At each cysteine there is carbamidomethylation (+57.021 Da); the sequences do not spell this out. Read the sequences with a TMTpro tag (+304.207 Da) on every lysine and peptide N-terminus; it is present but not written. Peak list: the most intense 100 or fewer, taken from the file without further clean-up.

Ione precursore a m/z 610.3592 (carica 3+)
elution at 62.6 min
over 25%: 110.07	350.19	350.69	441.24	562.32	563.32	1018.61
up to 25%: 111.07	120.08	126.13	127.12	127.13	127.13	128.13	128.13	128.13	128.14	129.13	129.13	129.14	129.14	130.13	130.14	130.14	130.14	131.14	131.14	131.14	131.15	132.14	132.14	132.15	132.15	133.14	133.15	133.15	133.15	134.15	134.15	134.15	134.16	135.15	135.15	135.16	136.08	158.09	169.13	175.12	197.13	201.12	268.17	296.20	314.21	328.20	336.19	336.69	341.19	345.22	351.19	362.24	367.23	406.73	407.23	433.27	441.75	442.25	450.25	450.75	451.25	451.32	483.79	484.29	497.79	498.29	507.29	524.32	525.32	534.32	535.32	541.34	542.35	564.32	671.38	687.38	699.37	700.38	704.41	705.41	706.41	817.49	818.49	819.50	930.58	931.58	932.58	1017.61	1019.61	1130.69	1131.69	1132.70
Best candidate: GAEHLSLLYPVAVR
Match confidence: 0.99
Error: +1.4 ppm
Explained intensity: 89%
Bonds covered: 11 of 13
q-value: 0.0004
Taxon: Homo sapiens
Observed mass: 1828.056 Da
Stretches of unproven order: P10-V11, A12-V13
Ions assigned: 110.07 imm H; 111.07 imm H M+1; 126.13 reporter ion; 127.12 reporter ion; 127.13 reporter ion; 127.13 reporter ion; 128.13 reporter ion; 128.13 reporter ion; 128.13 reporter ion; 128.14 reporter ion; 129.13 reporter ion; 129.13 reporter ion; 129.14 reporter ion; 129.14 reporter ion; 130.13 reporter ion; 130.14 reporter ion; 130.14 reporter ion; 130.14 reporter ion; 131.14 reporter ion; 131.14 reporter ion; 131.14 reporter ion; 131.15 reporter ion; 132.14 reporter ion; 132.14 reporter ion; 132.15 reporter ion; 132.15 reporter ion; 133.14 reporter ion; 133.15 reporter ion; 133.15 reporter ion; 133.15 reporter ion; 134.15 reporter ion; 134.15 reporter ion; 134.15 reporter ion; 134.16 reporter ion; 135.15 reporter ion; 135.15 reporter ion; 135.16 reporter ion; 136.08 imm Y; 158.09 y1-17; 169.13 internal PV-28; 175.12 y1; 197.13 internal PV; 201.12 internal LS; 268.17 internal PVA; 296.20 internal LSL-18; 314.21 internal LSL; 328.20 y3-17; 341.19 b4-18^2; 345.22 y3; 350.19 b4^2; 350.69 b4^2 M+1; 351.19 b4^2 M+2; 362.24 b1; 367.23 internal PVAV; 406.73 b5^2; 407.23 b5^2 M+1; 433.27 b2; 441.24 b6-18^2; 441.75 b6-18^2 M+1; 442.25 b6-18^2 M+2; 450.25 b6^2; 450.75 b6^2 M+1; 451.25 b6^2 M+2; 497.79 b7-18^2; 498.29 b7-18^2 M+1; 524.32 y5-17; 525.32 y5-17 M+1; 534.32 a3; 535.32 a3 M+1; 541.34 y5; 542.35 y5 M+1; 562.32 b3; 563.32 b3 M+1; 564.32 b3 M+2; 671.38 a4; 687.38 y6-17; 699.37 b4; 700.38 b4 M+1; 704.41 y6; 705.41 y6 M+1; 706.41 y6 M+2; 817.49 y7; 818.49 y7 M+1; 819.50 y7 M+2; 930.58 y8; 1017.61 y9; 1130.69 y10

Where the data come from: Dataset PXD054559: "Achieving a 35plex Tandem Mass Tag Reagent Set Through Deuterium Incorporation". Source organism: Homo sapiens. Experimental condition: material: cells. Proteolysis was carried out with trypsin. Ions fragmented via HCD.